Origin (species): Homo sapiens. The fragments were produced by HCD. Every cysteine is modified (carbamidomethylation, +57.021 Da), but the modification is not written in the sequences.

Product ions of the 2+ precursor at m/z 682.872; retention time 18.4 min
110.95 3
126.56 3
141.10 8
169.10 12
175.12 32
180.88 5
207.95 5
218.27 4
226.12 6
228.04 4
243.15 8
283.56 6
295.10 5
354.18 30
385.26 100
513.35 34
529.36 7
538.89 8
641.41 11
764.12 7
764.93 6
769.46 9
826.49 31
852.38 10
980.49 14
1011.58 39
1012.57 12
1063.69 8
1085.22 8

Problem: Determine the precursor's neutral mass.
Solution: In daltons, 1363.729, from (m/z − 1.00728) × 2.

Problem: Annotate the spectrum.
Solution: a2 (141.10), b2 (169.10), y1 (175.12), b3 (226.12), b4 (354.18), y3 (385.26), y4 (513.35), y5 (641.41), y7 (826.49), b10 (980.49), y9 (1011.58)

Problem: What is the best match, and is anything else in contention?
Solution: PAGQGQGQQKPLR
ID confidence: very strong, 99%

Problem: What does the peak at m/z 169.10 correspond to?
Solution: The ion at m/z 169.10 is b2, corresponding to the first 2 residues (PA), charge 1+.

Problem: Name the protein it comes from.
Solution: Serine/threonine-protein kinase SIK1 (SIK1, P57059), residues 11 to 23.

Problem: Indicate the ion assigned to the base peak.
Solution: The ion at m/z 385.26 is y3, corresponding to the last 3 residues (PLR), charge 1+.

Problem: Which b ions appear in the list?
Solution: b2, b3, b4 and b10.